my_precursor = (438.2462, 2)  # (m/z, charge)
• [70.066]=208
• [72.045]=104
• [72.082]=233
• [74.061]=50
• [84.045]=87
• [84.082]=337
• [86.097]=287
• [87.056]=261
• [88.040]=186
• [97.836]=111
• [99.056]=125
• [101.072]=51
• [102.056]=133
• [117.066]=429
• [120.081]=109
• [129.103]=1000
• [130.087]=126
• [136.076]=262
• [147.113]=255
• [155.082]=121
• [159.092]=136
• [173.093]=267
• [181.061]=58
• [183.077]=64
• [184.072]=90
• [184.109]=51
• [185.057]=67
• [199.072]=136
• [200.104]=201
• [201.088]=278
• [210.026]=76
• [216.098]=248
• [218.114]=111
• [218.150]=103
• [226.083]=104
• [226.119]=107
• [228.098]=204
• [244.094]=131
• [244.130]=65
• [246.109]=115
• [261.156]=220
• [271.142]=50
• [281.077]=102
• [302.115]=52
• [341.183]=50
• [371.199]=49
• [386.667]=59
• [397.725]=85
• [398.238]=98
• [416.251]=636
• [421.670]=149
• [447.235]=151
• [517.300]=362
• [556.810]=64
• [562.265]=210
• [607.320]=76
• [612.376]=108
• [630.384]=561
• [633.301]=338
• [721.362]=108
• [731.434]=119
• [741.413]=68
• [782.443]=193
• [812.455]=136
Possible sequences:
#1 (cam)-STLTPTAK (0.85)
#2 something else (0.15)
PTMs: carbamidomethylation on the N-terminus; Error: +2.1 ppm; Bonds covered: 6 of 7; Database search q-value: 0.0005; Taxon: Flavobacterium johnsoniae; Precursor neutral mass: 874.478 Da; Stretches of unproven order: P5-T6
Identified fragments: y1 at 147.113, y2 at 218.150, y4 at 416.251, y5 at 517.300, y6 at 630.384, y7 at 731.434, b2 at 246.109, y1-H2O at 129.103, y1-NH3 at 130.087, y4-H2O at 398.238, y6-H2O at 612.376, b2-H2O at 228.098, b3-H2O at 341.183, a1 at 117.066, a2 at 218.114, Imm-P at 70.066, Imm-T at 74.061, Imm-K-NH3 at 84.082, Imm-L/I at 86.097

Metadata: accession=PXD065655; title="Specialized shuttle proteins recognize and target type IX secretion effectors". In terms of species, the sample is from Flavobacterium johnsoniae. Conditions of this sample: strain: CJ1827 (streptomycin-resistant derivative of ATCC 17061); material: cell lysate; medium: Casitone Yeast Extract (CYE); extract: anti-GFP co-immunoprecipitation after DSSO cross-linking. Protein cleavage by trypsin. Data were collected on Q Exactive Plus. Processing: isotope clusters collapsed and converted to charge 1; other peaks left as measured.